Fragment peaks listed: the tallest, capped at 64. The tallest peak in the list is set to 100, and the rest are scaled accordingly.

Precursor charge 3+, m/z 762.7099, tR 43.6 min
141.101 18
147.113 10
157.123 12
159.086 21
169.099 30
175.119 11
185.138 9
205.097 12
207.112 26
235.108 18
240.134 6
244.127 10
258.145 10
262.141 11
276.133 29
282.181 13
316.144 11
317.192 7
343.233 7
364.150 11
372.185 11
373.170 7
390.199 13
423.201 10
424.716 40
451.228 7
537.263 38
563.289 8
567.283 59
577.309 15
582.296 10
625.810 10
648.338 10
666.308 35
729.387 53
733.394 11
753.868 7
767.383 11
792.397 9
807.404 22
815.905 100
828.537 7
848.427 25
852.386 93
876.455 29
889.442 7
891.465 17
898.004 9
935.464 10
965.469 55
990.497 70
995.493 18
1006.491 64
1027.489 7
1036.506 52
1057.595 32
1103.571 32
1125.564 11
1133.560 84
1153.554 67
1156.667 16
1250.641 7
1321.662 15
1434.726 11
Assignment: ASPALHASGVDFPALWEFQDK
Reliability: 99%
Runners-up: none
Mods: none
Elemental formula: C106H152N26O31
Intensity explained: 50%
Cleavages seen: 14 of 20
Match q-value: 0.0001
Observed mass: 2285.108 Da
Marked peaks: 147.113 y1, 244.127 y2-H2O, 262.141 y2, 276.133 internal-FQ, 282.181 internal-PAL, 372.185 y3-H2O, 373.170 y3-NH3, 390.199 y3, 537.263 y4, 567.283 y9++, 577.309 b6, 625.810 b13++, 648.338 b7, 666.308 y5, 792.397 b9, 852.386 y6, 891.465 b10, 965.469 y7, 1006.491 b11, 1036.506 y8, 1125.564 a12, 1133.560 y9, 1153.554 b12, 1321.662 b14, 1434.726 b15

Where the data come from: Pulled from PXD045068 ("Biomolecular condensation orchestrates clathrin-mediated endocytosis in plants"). Material from Arabidopsis thaliana was analysed. PSB-D Arabidopsis cell suspension cultures expressing AtEH1-linker-TurboID; biotinylated proteins streptavidin-enriched and digested; LC-MS/MS on Q Exactive; Mascot search; enrichment scored against unrelated-bait TurboID datasets. Conditions of this sample: strain: PSB-D; material: cell suspension culture. The proteins underwent trypsin digestion. Data were collected on Q Exactive.